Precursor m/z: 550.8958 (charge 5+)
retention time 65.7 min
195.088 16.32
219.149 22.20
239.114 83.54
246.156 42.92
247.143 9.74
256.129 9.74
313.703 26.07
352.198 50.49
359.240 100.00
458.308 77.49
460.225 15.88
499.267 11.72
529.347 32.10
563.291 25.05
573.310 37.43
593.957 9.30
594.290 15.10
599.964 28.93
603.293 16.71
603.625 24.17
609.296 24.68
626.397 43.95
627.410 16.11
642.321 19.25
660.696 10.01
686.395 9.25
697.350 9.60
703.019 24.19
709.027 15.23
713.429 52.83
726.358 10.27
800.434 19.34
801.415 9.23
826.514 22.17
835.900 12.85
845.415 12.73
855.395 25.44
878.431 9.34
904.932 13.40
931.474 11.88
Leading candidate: THIFTGNTDQHHIVSHVISPAVIAR
Chance of being right: 0.99
Runners-up: none
PTMs: none
Elemental formula: C122H192N38O35
Calculated mass: 2749.4412 Da
Mass error: +0.5 ppm
Explained intensity: 66%
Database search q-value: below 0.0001
Observed mass: 2749.443 Da
Order not shown by the fragments: T1-H2, T5-N7, T8-H16, A24-R25
Identified fragments: 239.114 = b2, 246.156 = y2, 256.129 = internal SPA, 313.703 = y6²⁺, 352.198 = b3, 359.240 = y3, 458.308 = y4, 499.267 = b4, 529.347 = y5, 609.296 = b16³⁺, 626.397 = y6, 642.321 = b17³⁺, 660.696 = y18³⁺, 709.027 = b19³⁺, 713.429 = y7, 826.514 = y8, 835.900 = b15-H2O²⁺, 855.395 = b8-NH3, 904.932 = b16-NH3²⁺
Likely interfering peptide: VAMNILNNGR, 2+, precursor 551.30. Ions: 460.225 = y4, 573.310 = y5, 686.395 = y6, 800.434 = y7, 931.474 = y8

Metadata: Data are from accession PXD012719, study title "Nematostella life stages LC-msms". Origin (species): Nematostella vectensis. The proteins were cleaved with trypsin. MS/MS on Q Exactive, fragmentation by HCD.